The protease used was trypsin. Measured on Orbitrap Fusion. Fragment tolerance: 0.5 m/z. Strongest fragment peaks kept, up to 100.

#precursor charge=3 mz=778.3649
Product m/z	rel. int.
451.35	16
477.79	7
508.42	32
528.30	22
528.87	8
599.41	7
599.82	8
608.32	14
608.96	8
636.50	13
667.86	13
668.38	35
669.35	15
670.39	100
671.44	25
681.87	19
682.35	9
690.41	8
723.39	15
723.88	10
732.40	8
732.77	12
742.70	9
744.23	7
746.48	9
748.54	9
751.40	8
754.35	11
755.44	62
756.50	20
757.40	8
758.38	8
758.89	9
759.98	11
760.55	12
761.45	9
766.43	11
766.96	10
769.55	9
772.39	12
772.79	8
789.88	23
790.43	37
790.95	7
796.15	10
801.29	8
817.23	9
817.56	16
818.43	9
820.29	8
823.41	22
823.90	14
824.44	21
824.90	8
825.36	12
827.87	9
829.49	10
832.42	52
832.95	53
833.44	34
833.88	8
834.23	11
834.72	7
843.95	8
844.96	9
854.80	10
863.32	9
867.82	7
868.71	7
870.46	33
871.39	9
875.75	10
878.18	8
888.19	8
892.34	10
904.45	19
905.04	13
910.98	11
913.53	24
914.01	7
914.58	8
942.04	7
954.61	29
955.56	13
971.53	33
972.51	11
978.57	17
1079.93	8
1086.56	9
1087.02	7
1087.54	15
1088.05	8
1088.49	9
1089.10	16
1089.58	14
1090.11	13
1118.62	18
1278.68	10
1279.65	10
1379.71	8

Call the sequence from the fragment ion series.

Precursor record: m/z 778.3649 | charge 3+ | neutral mass 2332.073 Da.

y series from the C-terminal end, starting value H2O + H+ (19.018):
y1 451.35: +432.33 = K(+304.21)
y2 508.42: +57.07 = G
y3 668.38: +159.96 = C(+57.02)
y4 755.44: +87.06 = S
y5 870.46: +115.02 = D
y6 971.53: +101.07 = T
y7 1118.62: +147.09 = F
y8 1278.68: +160.06 = C(+57.02)
y9 1379.71: +101.03 = T
Last y ion to whole peptide (MH+): 953.37 = a gap of unknown composition

b ladder as read from the N-terminus, with a proton (1.007) as the base:
b(n) 670.39: +669.38 = a gap of unknown composition
b(n) 954.61: +284.22 = maybe F + H, or H + M(+15.99), or Q + R; order not shown

The steps fix [669.38][284.22]TC[Carbamidomethyl]FTDSC[Carbamidomethyl]GK[TMTpro], where a mass stands for residues that they leave open.

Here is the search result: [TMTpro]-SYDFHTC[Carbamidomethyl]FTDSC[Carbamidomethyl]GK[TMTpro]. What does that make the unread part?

[TMTpro]-SYD accounts for the 669.38 gap (calc. 669.329).
FH accounts for the 284.22 gap (calc. 284.127).
The whole peptide comes to 2332.075 Da, against 2332.073 measured.

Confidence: 0.99
Annotation: 670.39 is b(3), 755.44 is y(4), 832.42 is y(11)++, 668.38 is y(3), 870.46 is y(5), 971.53 is y(6), 508.42 is y(2), 954.61 is b(5), 671.44 is b(3) isotope, 913.53 is b(12)++, 789.88 is b(10)++, 528.30 is b(6)++, 756.50 is y(4) isotope, 904.45 is b(12)-H2O++, 1118.62 is y(7), 451.35 is y(1), 669.35 is y(3) isotope, 723.39 is b(9)-H2O++, 608.32 is b(7)++, 955.56 is b(5) isotope, 972.51 is y(6) isotope, 1279.65 is y(8) isotope, 1278.68 is y(8), 758.89 is y(10)++, 871.39 is y(5) isotope, 1379.71 is y(9), 732.40 is b(9)++, 690.41 is y(9)++, 477.79 is b(5)++, 599.41 is b(7)-H2O++, 942.04 is b(13)++